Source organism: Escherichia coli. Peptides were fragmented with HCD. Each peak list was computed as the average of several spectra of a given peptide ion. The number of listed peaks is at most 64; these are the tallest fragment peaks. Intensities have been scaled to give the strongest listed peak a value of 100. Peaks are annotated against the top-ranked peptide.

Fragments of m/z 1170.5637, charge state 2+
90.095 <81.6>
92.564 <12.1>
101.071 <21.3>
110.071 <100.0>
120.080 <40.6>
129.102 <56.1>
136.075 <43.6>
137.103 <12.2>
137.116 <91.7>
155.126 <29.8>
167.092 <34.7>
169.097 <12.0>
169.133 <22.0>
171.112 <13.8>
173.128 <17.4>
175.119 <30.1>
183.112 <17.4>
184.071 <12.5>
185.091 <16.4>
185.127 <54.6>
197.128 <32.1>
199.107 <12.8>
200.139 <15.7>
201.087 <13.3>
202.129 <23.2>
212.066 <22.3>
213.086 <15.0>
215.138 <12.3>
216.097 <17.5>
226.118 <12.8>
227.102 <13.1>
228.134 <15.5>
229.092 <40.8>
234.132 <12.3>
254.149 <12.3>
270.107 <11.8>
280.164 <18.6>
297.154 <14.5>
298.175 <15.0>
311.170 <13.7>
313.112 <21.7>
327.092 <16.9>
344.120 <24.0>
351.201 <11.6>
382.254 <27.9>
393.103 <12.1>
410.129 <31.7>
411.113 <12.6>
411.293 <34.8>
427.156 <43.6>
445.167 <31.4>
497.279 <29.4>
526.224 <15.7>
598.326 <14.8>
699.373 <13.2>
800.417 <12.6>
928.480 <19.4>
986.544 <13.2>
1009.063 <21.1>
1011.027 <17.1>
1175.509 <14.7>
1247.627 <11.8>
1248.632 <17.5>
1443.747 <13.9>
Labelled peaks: 229.092 [b2 +NN]; 344.120 [b3 +D]; 445.167 [b4 +T]; 212.066 [b2-NH3]; 327.092 [b3-NH3]; 427.156 [b4-H2O]; 526.224 [b5-H2O]; 120.080 [Imm-F]
Suggested sequence: NNDTVTTSAPVTAFGATTTN[+0.9840]NIK[+0.9840]
P(correct): 0.30
Other contenders: NNDTVTTSAPVTAFGATTTNN[+0.9840]IK[+0.9840] [0.25]